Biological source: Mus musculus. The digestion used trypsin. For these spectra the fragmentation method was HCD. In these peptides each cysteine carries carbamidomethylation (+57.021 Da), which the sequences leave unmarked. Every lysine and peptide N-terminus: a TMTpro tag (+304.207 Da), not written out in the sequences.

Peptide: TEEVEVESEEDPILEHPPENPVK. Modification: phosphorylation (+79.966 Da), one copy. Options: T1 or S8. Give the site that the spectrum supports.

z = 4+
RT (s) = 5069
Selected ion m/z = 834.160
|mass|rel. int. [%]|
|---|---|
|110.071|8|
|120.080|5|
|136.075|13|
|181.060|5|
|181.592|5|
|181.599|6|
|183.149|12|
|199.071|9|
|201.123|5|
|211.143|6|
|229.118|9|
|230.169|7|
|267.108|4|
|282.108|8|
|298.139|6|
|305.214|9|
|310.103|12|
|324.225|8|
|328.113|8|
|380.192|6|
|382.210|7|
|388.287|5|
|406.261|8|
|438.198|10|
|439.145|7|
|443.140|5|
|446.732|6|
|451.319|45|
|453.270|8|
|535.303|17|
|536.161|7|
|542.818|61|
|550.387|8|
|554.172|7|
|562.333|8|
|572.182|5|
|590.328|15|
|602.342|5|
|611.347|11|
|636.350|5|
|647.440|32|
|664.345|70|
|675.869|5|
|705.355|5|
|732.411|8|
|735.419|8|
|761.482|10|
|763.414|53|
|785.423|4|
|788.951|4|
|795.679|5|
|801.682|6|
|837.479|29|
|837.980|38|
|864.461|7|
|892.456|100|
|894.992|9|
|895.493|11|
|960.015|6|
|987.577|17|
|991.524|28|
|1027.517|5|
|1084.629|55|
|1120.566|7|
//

b3 at 664.345, b4 at 763.414 and b5 at 892.456 will fit S8 but will not fit T1. The position is S8, as in TEEVEVES[+79.9663]EEDPILEHPPENPVK.

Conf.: 99%
Peaks accounted for: 451.319 [y1], 550.387 [y2], 647.440 [y3], 324.225 [y3++], 761.482 [y4], 987.577 [y6], 1084.629 [y7], 542.818 [y7++], 611.347 [y8++], 675.869 [y9++], 732.411 [y10++], 788.951 [y11++], 837.479 [y12++], 894.992 [y13++], 406.261 [b1], 535.303 [b2], 664.345 [b3], 763.414 [b4], 892.456 [b5], 991.524 [b6], 1120.566 [b7], 602.342 [y8-H2O++], 636.350 [a3], 735.419 [a4], 864.461 [a5], 183.149 [int. PI-CO], 201.123 [int. EV-CO], 211.143 [int. PI], 229.118 [int. EV], 267.108 [int. EH], 380.192 [int. LEH], 438.198 [int. PPEN], 453.270 [int. PILE], 590.328 [int. PILEH], 110.071 [imm H], 305.214 [whole tag], 837.980 [y12++ iso1], 895.493 [y13++ iso1]